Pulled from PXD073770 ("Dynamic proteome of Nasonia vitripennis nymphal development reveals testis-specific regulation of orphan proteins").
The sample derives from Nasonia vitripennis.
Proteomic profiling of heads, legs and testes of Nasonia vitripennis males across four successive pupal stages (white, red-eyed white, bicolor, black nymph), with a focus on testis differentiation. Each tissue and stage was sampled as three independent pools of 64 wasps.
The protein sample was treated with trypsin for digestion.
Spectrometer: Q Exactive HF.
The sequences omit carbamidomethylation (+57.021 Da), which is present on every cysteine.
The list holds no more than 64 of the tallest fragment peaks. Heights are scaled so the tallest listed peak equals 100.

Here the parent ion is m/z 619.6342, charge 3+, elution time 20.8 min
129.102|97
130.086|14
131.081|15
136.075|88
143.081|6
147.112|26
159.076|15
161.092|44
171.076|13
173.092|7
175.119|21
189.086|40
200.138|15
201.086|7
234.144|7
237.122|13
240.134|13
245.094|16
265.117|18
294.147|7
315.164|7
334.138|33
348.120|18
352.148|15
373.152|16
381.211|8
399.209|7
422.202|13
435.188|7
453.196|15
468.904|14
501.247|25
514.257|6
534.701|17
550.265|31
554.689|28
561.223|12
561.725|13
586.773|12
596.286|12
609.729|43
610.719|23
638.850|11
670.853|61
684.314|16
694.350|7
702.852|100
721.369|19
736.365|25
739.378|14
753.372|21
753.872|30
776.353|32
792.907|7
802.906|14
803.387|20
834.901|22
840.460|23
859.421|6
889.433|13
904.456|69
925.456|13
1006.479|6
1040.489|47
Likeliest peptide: TSYTPM(ox)QKPASVGAGAM(ox)K - 0.99
Elemental formula: C78H129N21O27S2
Taxon: Nasonia vitripennis
Observed mass: 1855.881 Da
Stretches of unproven order: T1-S2, P5-K8, P9-A10, S11-V12, G13-A14, G15-A16
Labelled peaks: [(147.112, "y1"), (294.147, "y2"), (422.202, "y4"), (550.265, "y6"), (736.365, "y8"), (904.456, "y10"), (702.852, "y14++"), (753.372, "y15++"), (834.901, "y16++"), (189.086, "b2"), (352.148, "b3"), (453.196, "b4"), (129.102, "y1-H2O"), (130.086, "y1-NH3"), (840.460, "y10-CH4SO"), (670.853, "y14-CH4SO++"), (721.369, "y15-CH4SO++"), (802.906, "y16-CH4SO++"), (171.076, "b2-H2O"), (334.138, "b3-H2O"), (435.188, "b4-H2O"), (889.433, "b8-CH4SO"), (161.092, "a2"), (131.081, "internal-AS-CO"), (159.076, "internal-AS"), (237.122, "internal-YT-CO"), (245.094, "internal-PM(ox)"), (265.117, "internal-YT"), (315.164, "internal-ASVG"), (373.152, "internal-PM(ox)Q"), (501.247, "internal-PM(ox)QK"), (136.075, "imm. Y"), (753.872, "y15++ 13C")]